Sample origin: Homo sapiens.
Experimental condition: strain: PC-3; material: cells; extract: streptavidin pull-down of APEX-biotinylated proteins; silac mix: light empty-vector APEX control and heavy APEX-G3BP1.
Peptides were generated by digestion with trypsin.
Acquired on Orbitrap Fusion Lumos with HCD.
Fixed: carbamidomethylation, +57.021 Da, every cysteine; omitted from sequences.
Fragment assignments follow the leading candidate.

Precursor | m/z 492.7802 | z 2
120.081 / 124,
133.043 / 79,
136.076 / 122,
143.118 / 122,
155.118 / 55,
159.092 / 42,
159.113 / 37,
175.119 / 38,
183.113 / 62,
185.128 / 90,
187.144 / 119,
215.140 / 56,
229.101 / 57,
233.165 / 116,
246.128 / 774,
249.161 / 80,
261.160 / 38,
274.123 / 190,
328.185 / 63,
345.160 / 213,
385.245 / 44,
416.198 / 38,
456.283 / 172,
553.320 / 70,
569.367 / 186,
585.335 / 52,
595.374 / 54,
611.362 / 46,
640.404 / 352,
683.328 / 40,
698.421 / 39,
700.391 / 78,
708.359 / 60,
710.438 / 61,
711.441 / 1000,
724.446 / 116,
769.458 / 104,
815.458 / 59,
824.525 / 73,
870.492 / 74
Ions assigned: 133.043 a1, 185.128 y1, 246.128 a2, 274.123 b2, 345.160 b3, 385.245 y3, 416.198 b4, 456.283 y4, 569.367 y5, 640.404 y6, 711.441 y7, 824.525 y8
Sequence: CLAALASLR(+10.01)
Estimated probability: 99%
Modifications: a heavy SILAC label on R9
Elemental formula: C35[13C]6H75N9[15N]4O12S
Calculated monoisotopic mass: 983.5462 Da
Mass error: -0.3 ppm
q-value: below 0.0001
Measured neutral mass: 983.546 Da
Residues whose order the peaks leave open: S7-L8